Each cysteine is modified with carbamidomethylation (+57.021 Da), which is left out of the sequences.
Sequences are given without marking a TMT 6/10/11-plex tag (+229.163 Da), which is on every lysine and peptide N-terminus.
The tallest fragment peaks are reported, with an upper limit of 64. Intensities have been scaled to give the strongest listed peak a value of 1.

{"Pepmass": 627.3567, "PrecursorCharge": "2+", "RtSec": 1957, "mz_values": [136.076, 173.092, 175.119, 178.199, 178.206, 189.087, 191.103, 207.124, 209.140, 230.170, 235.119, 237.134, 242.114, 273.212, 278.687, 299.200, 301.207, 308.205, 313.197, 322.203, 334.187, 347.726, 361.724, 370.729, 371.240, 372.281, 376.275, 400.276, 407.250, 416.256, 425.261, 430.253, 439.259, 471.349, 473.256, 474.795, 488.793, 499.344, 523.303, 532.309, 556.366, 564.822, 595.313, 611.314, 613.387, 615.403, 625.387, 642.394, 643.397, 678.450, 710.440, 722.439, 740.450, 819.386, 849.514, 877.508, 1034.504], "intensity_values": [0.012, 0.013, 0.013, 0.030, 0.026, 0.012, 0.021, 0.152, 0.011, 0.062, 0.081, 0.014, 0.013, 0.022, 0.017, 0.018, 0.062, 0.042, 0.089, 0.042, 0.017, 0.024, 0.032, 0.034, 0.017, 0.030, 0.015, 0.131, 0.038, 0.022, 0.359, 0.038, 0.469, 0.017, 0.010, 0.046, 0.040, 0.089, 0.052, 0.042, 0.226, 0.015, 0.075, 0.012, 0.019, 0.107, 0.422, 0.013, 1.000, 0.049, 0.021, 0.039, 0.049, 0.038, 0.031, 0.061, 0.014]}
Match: AVVGSPHVSTA, 99%
Calculated mass: 1252.6978 Da
Error: +0.8 ppm
Share of listed intensity explained: 75%
Bond coverage: 9 of 10
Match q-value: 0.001
From protein: Probable D-lactate dehydrogenase, mitochondrial (Ldhd, Q7TNG8)
Protein positions: 37-47
Organism: Mus musculus
Neutral mass: 1252.699 Da
Termini: one end was not made by the enzyme
Residues the ladder does not order: T10-A11
Fragment annotation:
* 173.092 = y2-H2O
* 189.087 = int ST
* 191.103 = y2
* 207.124 = int PH-CO
* 209.140 = int HV-CO
* 230.170 = intact tag
* 235.119 = int PH
* 237.134 = int HV
* 242.114 = int GSP
* 273.212 = a1
* 301.207 = b1
* 334.187 = int PHV
* 372.281 = a2
* 400.276 = b2
* 430.253 = b7-H2O²⁺
* 439.259 = b7²⁺
* 471.349 = a3
* 488.793 = b8²⁺
* 499.344 = b3
* 523.303 = b9-H2O²⁺
* 532.309 = b9²⁺
* 556.366 = b4
* 611.314 = y6
* 615.403 = a5
* 625.387 = b5-H2O
* 643.397 = b5
* 722.439 = b6-H2O
* 740.450 = b6
* 849.514 = a7
* 877.508 = b7

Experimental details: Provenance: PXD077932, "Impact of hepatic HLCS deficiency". Sample source (organism): Mus musculus. Conditions of this sample: run type: fraction series; material: liver; genotype: Hlcs floxed; time: 24 h fasted; tmt mix: eGFP-injected control and iCre-injected Hlcs liver knockout; fraction: 15. The digestion used trypsin. Acquisition: HCD on Orbitrap Fusion Lumos.